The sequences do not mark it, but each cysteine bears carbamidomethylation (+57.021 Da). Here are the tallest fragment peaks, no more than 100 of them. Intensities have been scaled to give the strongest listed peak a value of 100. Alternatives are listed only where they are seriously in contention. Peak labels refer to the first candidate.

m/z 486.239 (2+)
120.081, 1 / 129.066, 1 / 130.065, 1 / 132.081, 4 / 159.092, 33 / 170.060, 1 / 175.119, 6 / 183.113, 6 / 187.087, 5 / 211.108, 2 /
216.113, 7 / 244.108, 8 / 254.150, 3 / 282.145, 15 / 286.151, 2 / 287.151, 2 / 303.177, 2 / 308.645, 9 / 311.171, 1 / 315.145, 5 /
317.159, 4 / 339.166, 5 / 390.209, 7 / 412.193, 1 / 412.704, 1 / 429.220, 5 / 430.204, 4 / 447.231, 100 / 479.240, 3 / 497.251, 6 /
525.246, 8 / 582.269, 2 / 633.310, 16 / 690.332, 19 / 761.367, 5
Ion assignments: y1 +R at 175.12; y2 +Q at 303.18; y3 +S at 390.21; y4 +G at 447.23; y5 +W at 633.31; y5^2+ at 317.16; y6 +G at 690.33; y7 +A at 761.37; b2 +(-17.03)-QV at 211.11; b3 +A at 282.15; b4 +G at 339.17; b5 +W at 525.25; b6 +G at 582.27; y2-NH3 at 286.15; y4-H2O at 429.22; y4-NH3 at 430.20; y5-NH3^2+ at 308.65; a2 at 183.11; a3 at 254.15; a4 at 311.17; a5 at 497.25; int. AG at 129.07; int. GW-CO at 216.11; int. GW at 244.11; int. AGW at 315.15; W immonium at 159.09
Rank 1: (-17.03)-QVAGWGSQR
Match probability: 0.99
Alternative assignments: none close
PTMs: cyclisation to pyroglutamate on the N-terminus; Molecular formula: C42H62N14O13; Matched intensity: 93%; Backbone bonds with an ion: 7 of 8; Protein match: Azurocidin (AZU1, P20160); Position in protein: 150-158; Protein's organism: Homo sapiens; Precursor neutral mass: 970.463 Da; Order not shown by the fragments: Q1-V2

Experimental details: Taxonomy: Homo sapiens. Fragment ions were generated by HCD.